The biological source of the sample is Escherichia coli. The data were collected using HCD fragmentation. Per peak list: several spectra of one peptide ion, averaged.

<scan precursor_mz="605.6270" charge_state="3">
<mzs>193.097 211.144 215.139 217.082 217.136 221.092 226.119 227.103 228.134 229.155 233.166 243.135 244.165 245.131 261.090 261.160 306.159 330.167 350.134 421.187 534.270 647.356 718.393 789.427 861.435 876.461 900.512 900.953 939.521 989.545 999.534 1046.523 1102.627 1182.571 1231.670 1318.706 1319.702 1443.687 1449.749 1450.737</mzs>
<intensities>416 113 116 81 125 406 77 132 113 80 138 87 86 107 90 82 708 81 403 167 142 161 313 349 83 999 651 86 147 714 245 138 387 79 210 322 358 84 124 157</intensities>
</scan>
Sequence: GYEM(+15.99)SELLSAALLDMR, confident, 99%
Modifications: oxidation on M4 | Matched intensity: 69% | Protein's organism: Escherichia coli | Residues whose order the peaks leave open: G1-Y2, M15-R16
Peak assignments:
876.461	y8
989.545	y9
306.159	y2
193.097	a2
221.092	b2
350.134	b3
1102.627	y10
1319.702	y12 isotope
789.427	y7
1318.706	y12
718.393	y6
1231.670	y11
421.187	y3
647.356	y5
534.270	y4
215.139	int. EL-CO
243.135	int. EL
217.082	int. SE
330.167	int. SEL